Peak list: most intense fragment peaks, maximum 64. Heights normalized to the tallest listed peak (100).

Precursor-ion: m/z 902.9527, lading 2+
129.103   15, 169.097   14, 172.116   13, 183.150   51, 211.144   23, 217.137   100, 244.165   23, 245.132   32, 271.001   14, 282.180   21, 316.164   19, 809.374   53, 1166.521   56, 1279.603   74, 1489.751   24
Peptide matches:
1. MIAPILDEIAEEFEGK	highly likely, 90%
Elemental formula: C81H129N17O27S; Error: -3.1 ppm; Matched intensity: 91%; Bond coverage: 5 of 15; Residues whose order the peaks leave open: M1-I2, P4-I5, D7-I9, A10-K16
Peak assignments: 809.374 is y7, 1166.521 is y10, 1279.603 is y11, 1489.751 is y13, 245.132 is b2, 316.164 is b3, 129.103 is y1-H2O, 217.137 is a2, 169.097 is int(AP), 183.150 is int(PI-CO), 211.144 is int(PI), 282.180 is int(IAP)

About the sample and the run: Digestion protease: trypsin. Acquisition: HCD on Q Exactive HF.